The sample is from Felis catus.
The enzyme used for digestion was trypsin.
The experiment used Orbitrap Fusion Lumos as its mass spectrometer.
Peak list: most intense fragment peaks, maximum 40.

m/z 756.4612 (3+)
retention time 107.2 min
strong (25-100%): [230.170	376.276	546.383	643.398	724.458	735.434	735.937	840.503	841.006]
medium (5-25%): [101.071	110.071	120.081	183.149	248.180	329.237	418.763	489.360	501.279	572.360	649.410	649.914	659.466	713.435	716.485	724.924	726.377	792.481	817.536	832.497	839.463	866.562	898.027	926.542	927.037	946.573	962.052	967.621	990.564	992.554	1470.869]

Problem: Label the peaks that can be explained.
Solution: y1 +K[+229.1629] at 376.276, y2 +L at 489.360, y3 +G at 546.383, y4 +L at 659.466, y5 +G at 716.485, y6 +T at 817.536, y7 +E at 946.573, b6 at 866.562, b7 +T at 967.621, imm(Q) at 101.071, intact tag at 230.170

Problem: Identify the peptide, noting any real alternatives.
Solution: LK[+229.1629]GPQITGPSLETGLGLK[+229.1629] (very strong, 99%)

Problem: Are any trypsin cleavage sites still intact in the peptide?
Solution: 1, after K2.

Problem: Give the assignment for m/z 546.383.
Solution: The signal at m/z 546.383 corresponds to y3, namely the last 3 residues (GLK), charge 1+.